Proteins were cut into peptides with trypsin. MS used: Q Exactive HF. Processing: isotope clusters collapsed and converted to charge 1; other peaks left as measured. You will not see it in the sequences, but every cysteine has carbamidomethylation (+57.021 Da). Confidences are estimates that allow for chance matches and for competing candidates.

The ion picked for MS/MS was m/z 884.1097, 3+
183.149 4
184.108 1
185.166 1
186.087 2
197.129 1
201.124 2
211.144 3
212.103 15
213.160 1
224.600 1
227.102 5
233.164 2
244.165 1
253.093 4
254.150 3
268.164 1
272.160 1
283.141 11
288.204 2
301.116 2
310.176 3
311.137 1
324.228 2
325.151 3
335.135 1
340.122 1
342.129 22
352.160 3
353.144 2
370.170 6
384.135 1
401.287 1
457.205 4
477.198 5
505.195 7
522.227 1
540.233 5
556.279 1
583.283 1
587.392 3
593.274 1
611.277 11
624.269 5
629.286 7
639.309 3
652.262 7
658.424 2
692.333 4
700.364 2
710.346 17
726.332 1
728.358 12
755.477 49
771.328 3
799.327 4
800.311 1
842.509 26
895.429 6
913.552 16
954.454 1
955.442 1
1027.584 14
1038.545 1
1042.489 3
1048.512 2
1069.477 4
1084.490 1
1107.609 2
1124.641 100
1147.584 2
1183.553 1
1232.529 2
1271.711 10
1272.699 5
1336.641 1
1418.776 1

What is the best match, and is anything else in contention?
1. ATVGDGGAVPEDYFFPNASPASVILR 99%

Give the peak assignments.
{"288.204": "y2", "401.287": "y3", "587.392": "y5", "658.424": "y6", "755.477": "y7", "842.509": "y8", "913.552": "y9", "1027.584": "y10", "1124.641": "y11", "1271.711": "y12", "1418.776": "y13", "272.160": "b3", "629.286": "b8", "728.358": "b9", "954.454": "b11", "1069.477": "b12", "1107.609": "y11-NH3", "254.150": "b3-H2O", "611.277": "b8-H2O", "710.346": "b9-H2O", "244.165": "a3", "700.364": "a9", "184.108": "internal PN-CO", "185.166": "internal VI-CO", "186.087": "internal NA", "197.129": "internal VP", "201.124": "internal TV", "212.103": "internal PN", "213.160": "internal VI", "227.102": "internal PE", "268.164": "internal AVP", "283.141": "internal PNA", "301.116": "internal DGGA", "311.137": "internal YF", "342.129": "internal PED", "370.170": "internal PNAS", "505.195": "internal PEDY", "652.262": "internal PEDYF", "799.327": "internal PEDYFF"}